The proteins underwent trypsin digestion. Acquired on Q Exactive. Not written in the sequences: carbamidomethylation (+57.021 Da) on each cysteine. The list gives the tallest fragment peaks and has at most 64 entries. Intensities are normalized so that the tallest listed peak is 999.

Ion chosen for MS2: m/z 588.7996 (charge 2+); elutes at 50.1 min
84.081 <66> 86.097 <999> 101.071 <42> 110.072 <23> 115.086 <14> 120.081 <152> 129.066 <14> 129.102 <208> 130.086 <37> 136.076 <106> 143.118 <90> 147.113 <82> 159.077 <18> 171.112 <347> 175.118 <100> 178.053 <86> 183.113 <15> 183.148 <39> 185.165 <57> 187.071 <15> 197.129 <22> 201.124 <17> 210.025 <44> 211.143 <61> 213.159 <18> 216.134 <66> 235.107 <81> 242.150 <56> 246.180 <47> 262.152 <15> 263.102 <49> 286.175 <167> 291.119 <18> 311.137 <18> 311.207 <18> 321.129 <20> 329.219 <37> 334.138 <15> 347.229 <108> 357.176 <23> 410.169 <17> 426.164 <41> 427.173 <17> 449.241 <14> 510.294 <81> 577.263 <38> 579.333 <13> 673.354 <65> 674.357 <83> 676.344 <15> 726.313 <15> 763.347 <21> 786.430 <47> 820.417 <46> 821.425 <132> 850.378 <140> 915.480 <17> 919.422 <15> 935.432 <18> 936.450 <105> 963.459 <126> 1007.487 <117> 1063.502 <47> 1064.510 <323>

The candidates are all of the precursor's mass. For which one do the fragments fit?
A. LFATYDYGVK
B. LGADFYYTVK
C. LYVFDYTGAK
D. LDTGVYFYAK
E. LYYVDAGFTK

Answer: B

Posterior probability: 0.99
Identified fragments:
m/z 86.097: imm(L/I)
m/z 171.112: b2
m/z 129.102: y1-H2O
m/z 120.081: imm(F)
m/z 347.229: y3
m/z 136.076: imm(Y)
m/z 143.118: a2
m/z 147.113: y1
m/z 235.107: internal DF-CO
m/z 510.294: y4
m/z 84.081: imm(K-NH3)
m/z 673.354: y5
m/z 242.150: b3
m/z 263.102: internal DF
m/z 1063.502: y9
m/z 246.180: y2
m/z 820.417: y6
m/z 101.071: internal GA-CO
m/z 426.164: internal DFY
m/z 329.219: y3-H2O
m/z 130.086: y1-NH3
m/z 357.176: b4
m/z 311.137: internal FY
m/z 159.077: internal AD-CO
m/z 201.124: internal TV
m/z 334.138: internal ADF
m/z 183.113: internal TV-H2O
m/z 187.071: internal AD
m/z 129.066: internal GA